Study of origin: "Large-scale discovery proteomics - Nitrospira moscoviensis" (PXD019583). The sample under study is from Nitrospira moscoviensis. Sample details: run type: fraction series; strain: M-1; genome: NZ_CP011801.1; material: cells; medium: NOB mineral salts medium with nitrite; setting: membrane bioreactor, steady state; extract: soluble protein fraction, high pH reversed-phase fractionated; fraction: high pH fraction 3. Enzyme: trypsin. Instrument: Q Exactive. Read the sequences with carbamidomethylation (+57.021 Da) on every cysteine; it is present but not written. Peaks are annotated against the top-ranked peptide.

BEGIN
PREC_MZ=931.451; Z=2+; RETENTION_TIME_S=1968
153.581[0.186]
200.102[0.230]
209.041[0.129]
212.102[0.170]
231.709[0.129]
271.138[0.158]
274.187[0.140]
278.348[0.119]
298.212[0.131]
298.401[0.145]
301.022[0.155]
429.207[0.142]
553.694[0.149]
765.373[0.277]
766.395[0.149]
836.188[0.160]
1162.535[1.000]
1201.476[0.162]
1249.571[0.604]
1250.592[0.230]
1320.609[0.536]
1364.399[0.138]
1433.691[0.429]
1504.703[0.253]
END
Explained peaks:
274.187 y(2) +VR
765.373 y(7)
1162.535 y(10) +PHY
1249.571 y(11) +S
1320.609 y(12) +A
1433.691 y(13) +L
429.207 b(5)
212.102 b(3)-H2O
200.102 int. AQ
271.138 int. AQA
ID: GTAQALASPHYSTSSEVR (good, 90%)
Modifications: none; Matched intensity: 62%; Measured neutral mass: 1860.887 Da